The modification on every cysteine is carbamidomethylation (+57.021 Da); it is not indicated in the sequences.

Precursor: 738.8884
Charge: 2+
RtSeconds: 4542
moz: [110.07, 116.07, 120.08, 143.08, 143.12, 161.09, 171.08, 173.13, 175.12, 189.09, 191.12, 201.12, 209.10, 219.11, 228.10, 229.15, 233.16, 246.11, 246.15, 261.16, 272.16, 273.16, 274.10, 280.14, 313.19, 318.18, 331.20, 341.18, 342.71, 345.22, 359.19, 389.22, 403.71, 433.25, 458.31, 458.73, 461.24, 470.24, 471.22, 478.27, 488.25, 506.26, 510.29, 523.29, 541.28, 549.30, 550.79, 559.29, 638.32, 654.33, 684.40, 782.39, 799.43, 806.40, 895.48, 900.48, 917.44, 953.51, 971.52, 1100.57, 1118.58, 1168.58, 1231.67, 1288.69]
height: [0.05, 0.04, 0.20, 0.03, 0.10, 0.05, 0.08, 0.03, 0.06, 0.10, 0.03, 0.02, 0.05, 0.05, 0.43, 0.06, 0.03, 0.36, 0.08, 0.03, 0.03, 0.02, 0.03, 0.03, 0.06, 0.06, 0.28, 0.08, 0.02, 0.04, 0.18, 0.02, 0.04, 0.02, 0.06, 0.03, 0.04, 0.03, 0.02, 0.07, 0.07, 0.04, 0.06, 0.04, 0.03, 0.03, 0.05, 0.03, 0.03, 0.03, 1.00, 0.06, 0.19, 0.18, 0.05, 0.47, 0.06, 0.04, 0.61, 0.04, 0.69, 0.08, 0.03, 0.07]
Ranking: {"STGLFATDPELVAR": "99%"}
Elemental formula: C65H105N17O22 | Bonds covered: 11 of 13 | Measured neutral mass: 1475.762 Da | Order not fixed by the main ion series: S1-T2, P9-E10
Marked peaks: 684.40 -> y(6); 1118.58 -> y(10); 971.52 -> y(9); 900.48 -> y(8); 228.10 -> b(3)-18; 246.11 -> b(3); 331.20 -> a(4); 120.08 -> imm(F); 799.43 -> y(7); 359.19 -> b(4); 189.09 -> b(2); 246.15 -> y(2); 171.08 -> b(2)-18; 341.18 -> b(4)-18; 478.27 -> a(5); 1288.69 -> y(12); 488.25 -> b(5)-18; 458.31 -> y(4); 175.12 -> y(1); 318.18 -> int(GLF); 510.29 -> int(PELVA); 219.11 -> int(FA); 161.09 -> a(2); 550.79 -> y(10)-18^2+; 953.51 -> y(9)-18; 345.22 -> y(3); 506.26 -> b(5); 1100.57 -> y(10)-18; 272.16 -> int(TGL); 559.29 -> b(6)-18; 233.16 -> int(LF-28); 1231.67 -> y(11); 191.12 -> int(FA-28); 261.16 -> int(LF); 389.22 -> int(GLFA); 433.25 -> int(LFAT)

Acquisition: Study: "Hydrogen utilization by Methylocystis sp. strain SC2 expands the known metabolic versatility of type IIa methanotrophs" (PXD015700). Species: Methylocystis hydrogenophila. Conditions of this sample: strain: SC2; material: cells. The protease used was trypsin. Instrument | Q Exactive.